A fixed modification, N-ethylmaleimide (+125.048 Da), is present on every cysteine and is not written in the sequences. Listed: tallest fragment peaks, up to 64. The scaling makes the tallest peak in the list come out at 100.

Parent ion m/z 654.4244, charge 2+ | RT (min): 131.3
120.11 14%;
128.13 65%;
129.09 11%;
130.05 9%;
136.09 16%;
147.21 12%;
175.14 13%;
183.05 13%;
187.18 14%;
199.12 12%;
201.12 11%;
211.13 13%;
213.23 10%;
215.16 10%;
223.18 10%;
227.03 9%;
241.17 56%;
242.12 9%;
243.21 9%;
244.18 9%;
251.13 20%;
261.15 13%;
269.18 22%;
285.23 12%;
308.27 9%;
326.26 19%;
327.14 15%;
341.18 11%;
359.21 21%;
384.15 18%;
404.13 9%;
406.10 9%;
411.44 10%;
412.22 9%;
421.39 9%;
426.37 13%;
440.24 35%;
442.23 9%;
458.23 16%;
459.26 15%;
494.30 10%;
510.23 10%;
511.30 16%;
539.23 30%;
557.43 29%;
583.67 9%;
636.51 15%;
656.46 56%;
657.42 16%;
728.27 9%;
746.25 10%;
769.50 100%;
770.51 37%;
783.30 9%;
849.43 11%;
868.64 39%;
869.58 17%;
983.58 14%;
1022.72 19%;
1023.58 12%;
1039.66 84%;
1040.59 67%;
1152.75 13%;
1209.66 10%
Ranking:
* [+42.0106]-LLGNVLVVVLAR	0.85
Calculated mass: 1306.8337 Da
Error: +0.5 ppm
Intensity explained: 63%
Bond coverage: 10 of 11
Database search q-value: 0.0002
Measured neutral mass: 1306.834 Da
Residues the ladder does not order: L10-A11
Fragment annotation: 175.14 = y1, 359.21 = y3, 458.23 = y4, 557.43 = y5, 656.46 = y6, 769.50 = y7, 868.64 = y8, 1039.66 = y10, 1152.75 = y11, 269.18 = b2, 326.26 = b3, 440.24 = b4, 539.23 = b5, 341.18 = y3-H2O, 251.13 = b2-H2O, 308.27 = b3-H2O, 128.13 = a1, 241.17 = a2, 511.30 = a5, 657.42 = y6 isotope, 770.51 = y7 isotope, 869.58 = y8 isotope, 1040.59 = y10 isotope

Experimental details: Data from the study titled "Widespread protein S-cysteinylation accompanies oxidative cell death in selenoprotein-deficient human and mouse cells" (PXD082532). Organisms in this study: Homo sapiens and Mus musculus. The sample: extract: in-gel tryptic digest. The proteins were cleaved with trypsin. These are HCD spectra acquired on Orbitrap Fusion Lumos. Fragments were measured at unit resolution, so match them within 0.5 m/z.